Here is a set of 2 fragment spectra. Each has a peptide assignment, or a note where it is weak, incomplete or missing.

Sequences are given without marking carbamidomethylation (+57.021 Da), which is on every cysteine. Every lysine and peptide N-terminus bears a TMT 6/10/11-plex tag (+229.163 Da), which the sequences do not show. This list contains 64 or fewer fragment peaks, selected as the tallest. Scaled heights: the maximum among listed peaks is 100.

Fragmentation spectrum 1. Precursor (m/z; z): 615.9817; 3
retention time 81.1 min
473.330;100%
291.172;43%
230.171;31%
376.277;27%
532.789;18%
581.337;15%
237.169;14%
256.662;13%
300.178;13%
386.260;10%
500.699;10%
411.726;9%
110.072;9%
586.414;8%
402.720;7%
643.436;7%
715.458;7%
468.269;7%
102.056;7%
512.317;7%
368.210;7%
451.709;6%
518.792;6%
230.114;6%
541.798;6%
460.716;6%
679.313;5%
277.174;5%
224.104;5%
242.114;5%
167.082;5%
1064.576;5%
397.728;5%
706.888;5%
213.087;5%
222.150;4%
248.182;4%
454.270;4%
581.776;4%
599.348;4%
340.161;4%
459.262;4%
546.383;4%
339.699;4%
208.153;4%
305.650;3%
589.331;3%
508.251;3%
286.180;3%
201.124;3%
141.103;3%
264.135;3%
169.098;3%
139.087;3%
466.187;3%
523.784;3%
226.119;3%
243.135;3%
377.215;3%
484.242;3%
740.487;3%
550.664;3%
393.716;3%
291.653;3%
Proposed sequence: RGS(ph)SPGS(ph)LEIPK
Match confidence: moderate
Other contenders: RGS(ph)S(ph)PGSLEIPK (very weak)
Positional isomers that this scan does not fully resolve.
Peak labels for the first candidate:
| m/z | ion |
|---|---|
| 473.330 | y_2 |
| 230.171 | whole tag |
| 376.277 | y_1 |
| 237.169 | y_2^2 |
| 256.662 | b_3-H3PO4^2 |
| 300.178 | b_4-H3PO4^2 |
| 500.699 | b_7-H2O^2 |
| 586.414 | y_3 |
| 715.458 | y_4 |
| 102.056 | imm. E |
| 512.317 | b_3-H3PO4 |
| 460.716 | b_7-H3PO4^2 |
| 679.313 | b_4-H2O |
| 224.104 | internal SPG-H2O |
| 242.114 | internal SPG |
| 222.150 | b_2^2 |
| 581.776 | b_9-H3PO4^2 |
| 599.348 | b_4-H3PO4 |
| 340.161 | b_4-H2O^2 |
| 305.650 | b_3^2 |
| 243.135 | internal LE |
| 377.215 | b_6-H3PO4^2 |

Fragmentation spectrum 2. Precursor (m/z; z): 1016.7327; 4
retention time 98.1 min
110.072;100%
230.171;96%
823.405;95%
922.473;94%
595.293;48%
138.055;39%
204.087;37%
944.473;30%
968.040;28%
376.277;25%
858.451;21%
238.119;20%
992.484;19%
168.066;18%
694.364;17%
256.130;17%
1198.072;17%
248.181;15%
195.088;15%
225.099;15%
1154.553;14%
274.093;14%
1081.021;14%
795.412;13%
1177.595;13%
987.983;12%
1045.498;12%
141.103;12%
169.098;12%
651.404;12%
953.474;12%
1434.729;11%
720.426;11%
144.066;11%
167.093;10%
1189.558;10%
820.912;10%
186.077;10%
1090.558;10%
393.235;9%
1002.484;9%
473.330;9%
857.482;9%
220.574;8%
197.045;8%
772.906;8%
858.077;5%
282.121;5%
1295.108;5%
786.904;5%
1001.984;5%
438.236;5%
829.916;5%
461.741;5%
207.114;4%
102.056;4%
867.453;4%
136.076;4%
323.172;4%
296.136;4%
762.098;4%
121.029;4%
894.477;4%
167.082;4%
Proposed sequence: YSDVEVPASVTGHSFASDGDSGTCSPLRHS(ph)FQK
Match confidence: moderate
Other contenders: YSDVEVPASVTGHSFASDGDS(ph)GTCSPLRHSFQK (very weak); YSDVEVPASVTGHSFASDGDSGTCS(ph)PLRHSFQK (very weak)
Positional isomers that this scan does not fully resolve.
Peak labels for the first candidate:
| m/z | ion |
|---|---|
| 110.072 | imm. H |
| 230.171 | whole tag |
| 823.405 | b_5 |
| 922.473 | b_6 |
| 595.293 | b_3 |
| 944.473 | y_15-H3PO4^2 |
| 376.277 | y_1 |
| 858.451 | y_13-H3PO4^2 |
| 238.119 | internal PAS-H2O |
| 694.364 | b_4 |
| 256.130 | internal PAS |
| 195.088 | internal GH |
| 225.099 | internal HS |
| 1154.553 | y_19-H3PO4^2 |
| 1081.021 | y_18-H3PO4^2 |
| 795.412 | a_5 |
| 1177.595 | b_9 |
| 1045.498 | y_17-H3PO4^2 |
| 141.103 | internal PA-CO |
| 169.098 | internal PA |
| 651.404 | y_3 |
| 1434.729 | b_12 |
| 720.426 | y_4-H3PO4 |
| 167.093 | internal GH-CO |
| 820.912 | b_14-H2O^2 |
| 1090.558 | b_8 |
| 393.235 | b_1 |
| 1002.484 | y_16-H3PO4^2 iso1 |
| 857.482 | y_5-H3PO4 |
| 282.121 | internal GHS |
| 1295.108 | y_22-H3PO4^2 |
| 1001.984 | y_16-H3PO4^2 |
| 829.916 | b_14^2 |
| 102.056 | imm. E |
| 136.076 | imm. Y |
| 296.136 | internal TGH |
| 894.477 | a_6 |

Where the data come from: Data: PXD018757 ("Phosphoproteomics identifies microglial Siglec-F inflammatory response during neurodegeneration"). The sample originates from Mus musculus. Phosphoproteomics of mouse models of neurodegeneration (CK-p25, 5XFAD, Tau P301S) in hippocampus and cortex, compared with wild-type or control mice. TMT-multiplexed peptides were enriched for phosphotyrosine, MAPK/CDK substrate motifs or global phosphopeptides. Urea lysis, trypsin digestion, TMT 6/10-plex labelling, pTyr IP plus IMAC, pSer/pThr motif IP, high-pH fractionation, Fe-NTA; nanoLC-MS/MS on Q Exactive Plus/HF-X Orbitrap, HCD. Conditions of this sample: method: TMT labelled, phosphopeptide enrichment, LC-MS/MS. The protease here was trypsin. Fragment ions were generated by HCD.